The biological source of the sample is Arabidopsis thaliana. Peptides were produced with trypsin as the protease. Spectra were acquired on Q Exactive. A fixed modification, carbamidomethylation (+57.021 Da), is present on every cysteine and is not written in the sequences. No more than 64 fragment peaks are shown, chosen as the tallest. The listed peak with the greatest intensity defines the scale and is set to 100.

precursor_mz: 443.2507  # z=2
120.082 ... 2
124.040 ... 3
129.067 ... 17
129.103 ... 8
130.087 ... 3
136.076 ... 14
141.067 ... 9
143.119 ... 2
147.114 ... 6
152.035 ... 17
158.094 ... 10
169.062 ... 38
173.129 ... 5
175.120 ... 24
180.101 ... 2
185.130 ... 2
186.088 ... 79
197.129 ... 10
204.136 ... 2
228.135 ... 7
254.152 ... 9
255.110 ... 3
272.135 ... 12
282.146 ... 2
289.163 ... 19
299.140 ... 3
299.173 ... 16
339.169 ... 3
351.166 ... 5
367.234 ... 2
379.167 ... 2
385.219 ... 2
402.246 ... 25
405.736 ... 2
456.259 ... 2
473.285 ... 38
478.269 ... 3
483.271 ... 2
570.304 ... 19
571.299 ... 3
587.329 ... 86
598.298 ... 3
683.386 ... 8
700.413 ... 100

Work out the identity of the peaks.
[(700.413, "y6+"), (587.329, "y5+"), (186.088, "b2+"), (169.062, "b2-NH3+"), (473.285, "y4+"), (402.246, "y3+"), (175.120, "y1+"), (570.304, "y5-NH3+"), (289.163, "y2+"), (299.173, "b3+"), (272.135, "y2-NH3+"), (158.094, "a2+"), (683.386, "y6-NH3+"), (228.135, "internal LN"), (385.219, "y3-NH3+"), (282.146, "b3-NH3+"), (185.130, "internal AI"), (456.259, "y4-NH3+")]

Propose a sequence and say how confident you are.
GQLNAINR
ID confidence: high

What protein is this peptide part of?
V-type proton ATPase subunit C (VHA-C, Q9SDS7), residues 148 to 155 (other genes whose proteins hold it: 1).